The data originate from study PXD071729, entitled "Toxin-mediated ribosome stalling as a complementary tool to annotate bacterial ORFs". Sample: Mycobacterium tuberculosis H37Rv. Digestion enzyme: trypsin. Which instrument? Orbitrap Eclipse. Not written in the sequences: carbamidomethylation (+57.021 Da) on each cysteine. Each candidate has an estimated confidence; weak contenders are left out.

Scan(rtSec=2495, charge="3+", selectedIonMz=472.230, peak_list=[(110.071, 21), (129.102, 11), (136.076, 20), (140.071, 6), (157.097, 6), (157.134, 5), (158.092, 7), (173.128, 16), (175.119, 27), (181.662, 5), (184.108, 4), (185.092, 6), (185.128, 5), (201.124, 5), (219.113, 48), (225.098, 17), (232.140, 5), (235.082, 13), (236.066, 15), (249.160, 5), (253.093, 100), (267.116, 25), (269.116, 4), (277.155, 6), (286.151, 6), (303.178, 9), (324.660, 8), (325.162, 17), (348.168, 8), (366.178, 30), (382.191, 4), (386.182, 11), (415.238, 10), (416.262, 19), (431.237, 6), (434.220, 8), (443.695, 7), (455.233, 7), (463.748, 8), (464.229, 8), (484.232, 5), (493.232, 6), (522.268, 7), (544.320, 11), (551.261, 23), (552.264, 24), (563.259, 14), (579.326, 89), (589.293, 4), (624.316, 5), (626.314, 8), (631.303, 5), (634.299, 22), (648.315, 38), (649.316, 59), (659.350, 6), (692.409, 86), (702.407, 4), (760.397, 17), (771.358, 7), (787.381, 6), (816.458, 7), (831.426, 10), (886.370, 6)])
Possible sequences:
#1 QTTVVDHAEAGMR	high
Modified residues: none; Elemental formula: C57H95N19O21S; Calculated monoisotopic mass: 1413.6671 Da; Bond coverage: 7 of 12; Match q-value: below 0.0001; Protein match: Mycocerosic acid synthase-like polyketide synthase (pks5, O53901); Position in protein: 1410-1422; Organism: Mycobacterium tuberculosis; Neutral mass: 1413.668 Da; Residues whose order the peaks leave open: Q1-V4, A10-M12
Assigned peaks: 175.119 is y1, 634.299 is y6, 110.071 is Imm-H, 563.259 is y5, 386.182 is y7++, 434.220 is y4, 626.314 is b6-H2O, 771.358 is y7, 158.092 is y1-NH3, 443.695 is y8++, 493.232 is y9++, 382.191 is b7-H2O++
Probable co-eluting peptide: DHLYIAGR, 2+, precursor 472.75. Ions: 232.140 is y2, 253.093 is b2, 303.178 is y3, 366.178 is b3, 416.262 is y4, 579.326 is y5, 692.409 is y6